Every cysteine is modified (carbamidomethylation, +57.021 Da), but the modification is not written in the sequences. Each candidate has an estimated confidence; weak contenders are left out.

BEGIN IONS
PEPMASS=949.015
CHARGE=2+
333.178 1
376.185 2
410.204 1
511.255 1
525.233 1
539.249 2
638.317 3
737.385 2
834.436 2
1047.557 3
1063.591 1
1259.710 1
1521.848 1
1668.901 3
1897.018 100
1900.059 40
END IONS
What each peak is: 333.178 [y3 +ADK] | 834.436 [y8] | 1047.557 [y10 +GR] | 1259.710 [y12 +VL] | 1521.848 [y14 +YV] | 1668.901 [y15 +F] | 376.185 [b3 +LDF] | 539.249 [b4 +Y] | 638.317 [b5 +V] | 737.385 [b6 +V] | 1063.591 [b9 +LGR] | 511.255 [a4] | 1897.018 [p]
Call: LDFYVVLGRPGFSIADK
Chance of being right: 90%
Alternative assignments: none
Modifications: none
Formula: C90H137N21O24
Calculated monoisotopic mass: 1896.0145 Da
Cleavages seen: 8 of 16
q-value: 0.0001
Source protein: Large ribosomal subunit protein uL5 (Rpl11, Q9CXW4)
Organism: Mus musculus
Measured neutral mass: 1896.015 Da

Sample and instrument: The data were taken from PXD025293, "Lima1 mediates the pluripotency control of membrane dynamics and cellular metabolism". Material from Mus musculus was analysed. Proteins were proteolysed with trypsin. The instrument used was timsTOF Pro. Where isotope peaks gave a fragment's charge, it was converted to its singly charged m/z.